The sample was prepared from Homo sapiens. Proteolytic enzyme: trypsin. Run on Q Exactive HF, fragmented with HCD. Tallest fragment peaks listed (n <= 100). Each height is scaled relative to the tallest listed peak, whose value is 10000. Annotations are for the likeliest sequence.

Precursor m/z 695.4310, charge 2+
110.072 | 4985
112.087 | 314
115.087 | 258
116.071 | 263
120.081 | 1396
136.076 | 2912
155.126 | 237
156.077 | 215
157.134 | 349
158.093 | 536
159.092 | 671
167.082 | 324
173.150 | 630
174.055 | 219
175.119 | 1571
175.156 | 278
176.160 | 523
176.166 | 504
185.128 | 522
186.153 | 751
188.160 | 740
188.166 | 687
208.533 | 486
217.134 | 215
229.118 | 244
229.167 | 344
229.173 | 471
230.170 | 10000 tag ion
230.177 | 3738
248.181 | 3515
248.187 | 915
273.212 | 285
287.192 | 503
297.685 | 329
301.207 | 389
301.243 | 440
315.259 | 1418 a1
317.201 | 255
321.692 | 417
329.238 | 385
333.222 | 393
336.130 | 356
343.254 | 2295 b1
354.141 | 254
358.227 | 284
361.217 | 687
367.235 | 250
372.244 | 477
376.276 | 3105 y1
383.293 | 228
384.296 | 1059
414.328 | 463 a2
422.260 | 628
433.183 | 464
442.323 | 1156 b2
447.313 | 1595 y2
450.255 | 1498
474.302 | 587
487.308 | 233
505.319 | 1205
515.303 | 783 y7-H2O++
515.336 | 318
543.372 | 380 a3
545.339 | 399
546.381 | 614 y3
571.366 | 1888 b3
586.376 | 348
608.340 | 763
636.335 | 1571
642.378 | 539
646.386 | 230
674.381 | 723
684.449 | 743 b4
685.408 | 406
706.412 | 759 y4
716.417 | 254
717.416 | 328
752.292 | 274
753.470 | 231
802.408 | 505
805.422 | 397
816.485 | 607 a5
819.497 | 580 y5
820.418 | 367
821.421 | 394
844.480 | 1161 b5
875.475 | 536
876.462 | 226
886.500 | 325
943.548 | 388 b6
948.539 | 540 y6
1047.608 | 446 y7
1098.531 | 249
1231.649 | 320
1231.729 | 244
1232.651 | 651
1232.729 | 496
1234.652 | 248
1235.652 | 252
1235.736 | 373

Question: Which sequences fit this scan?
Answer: [TMT6plex]-LVELC[Carbamidomethyl]VAK[TMT6plex] (confidence 99%)

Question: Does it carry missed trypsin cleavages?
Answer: None were missed.